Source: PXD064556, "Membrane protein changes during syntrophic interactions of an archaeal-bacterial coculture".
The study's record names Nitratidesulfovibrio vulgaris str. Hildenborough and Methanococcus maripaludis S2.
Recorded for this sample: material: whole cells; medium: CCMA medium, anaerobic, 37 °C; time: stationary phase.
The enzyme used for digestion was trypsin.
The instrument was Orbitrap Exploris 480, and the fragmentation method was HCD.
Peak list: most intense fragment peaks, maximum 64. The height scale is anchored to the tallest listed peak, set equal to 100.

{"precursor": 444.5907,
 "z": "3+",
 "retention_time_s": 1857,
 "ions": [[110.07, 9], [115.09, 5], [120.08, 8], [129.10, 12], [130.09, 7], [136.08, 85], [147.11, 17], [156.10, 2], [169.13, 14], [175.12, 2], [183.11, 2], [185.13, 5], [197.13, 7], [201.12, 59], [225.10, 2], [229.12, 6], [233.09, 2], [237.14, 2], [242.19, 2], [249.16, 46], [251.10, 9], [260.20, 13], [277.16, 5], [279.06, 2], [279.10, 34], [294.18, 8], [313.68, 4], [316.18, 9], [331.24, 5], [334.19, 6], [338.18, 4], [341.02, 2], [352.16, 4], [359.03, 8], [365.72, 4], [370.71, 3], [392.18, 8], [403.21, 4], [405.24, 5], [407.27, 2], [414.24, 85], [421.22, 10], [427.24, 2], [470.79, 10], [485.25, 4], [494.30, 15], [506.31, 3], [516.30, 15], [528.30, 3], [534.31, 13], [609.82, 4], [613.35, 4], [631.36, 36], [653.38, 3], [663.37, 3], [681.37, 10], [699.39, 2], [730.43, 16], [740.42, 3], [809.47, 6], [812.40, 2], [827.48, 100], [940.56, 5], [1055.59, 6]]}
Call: LYDIPVHSIFK, probability 0.90
PTMs: none | Formula: C65H98N14O16 | Explained intensity: 87% | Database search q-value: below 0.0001 | Source protein: CBS domain-containing protein (ehaS, Q6LX86) | Residues: 122-132 | Order taken from the database: L1-Y2
Peak assignments: y1 = 147.11, y2 = 294.18, y3 = 407.27, y4 = 494.30, y5 = 631.36, y5(2+) = 316.18, y6 = 730.43, y6(2+) = 365.72, y7 = 827.48, y7(2+) = 414.24, y8 = 940.56, y8(2+) = 470.79, y9 = 1055.59, y9(2+) = 528.30, b2 = 277.16, b3 = 392.18, y1-H2O = 129.10, y1-NH3 = 130.09, y5-H2O = 613.35, y7-H2O = 809.47, y7-H2O(2+) = 405.24, a2 = 249.16, internal PV-CO = 169.13, internal SI-H2O = 183.11, internal PV = 197.13, internal SI = 201.12, internal HS = 225.10, internal DI = 229.12, internal VH = 237.14, internal YD-CO = 251.10, internal YD = 279.10, internal PVH = 334.19, internal HSI = 338.18, internal PVHS = 421.22, internal HSIF = 485.25, internal PVHSI = 534.31, internal PVHSIF = 681.37, imm H = 110.07, imm F = 120.08, imm Y = 136.08